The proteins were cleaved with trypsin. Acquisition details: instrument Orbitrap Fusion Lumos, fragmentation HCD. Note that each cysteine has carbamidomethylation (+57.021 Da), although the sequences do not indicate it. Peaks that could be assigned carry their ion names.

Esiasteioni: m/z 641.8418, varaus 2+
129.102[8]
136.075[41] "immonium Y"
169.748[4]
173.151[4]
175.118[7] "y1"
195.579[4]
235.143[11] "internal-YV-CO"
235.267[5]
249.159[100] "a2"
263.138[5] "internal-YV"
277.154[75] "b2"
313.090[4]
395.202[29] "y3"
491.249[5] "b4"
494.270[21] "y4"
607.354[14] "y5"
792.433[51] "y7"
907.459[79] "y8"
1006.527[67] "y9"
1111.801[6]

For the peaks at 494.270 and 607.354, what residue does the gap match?
The peaks are 113.084 apart, matching leucine or isoleucine (L/I) with residue mass 113.084.

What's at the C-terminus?
Arginine [R].

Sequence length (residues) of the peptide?
Its length is 11 residues.

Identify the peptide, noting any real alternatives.
LYVDGQLVGYR
Est. probability: 0.99

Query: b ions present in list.
b2 and b4.

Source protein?
ABC-type polar-amino-acid transporter (MSMEG_3237, A0QXB2), residues 69 to 79; it is shared, with other genes numbering 1.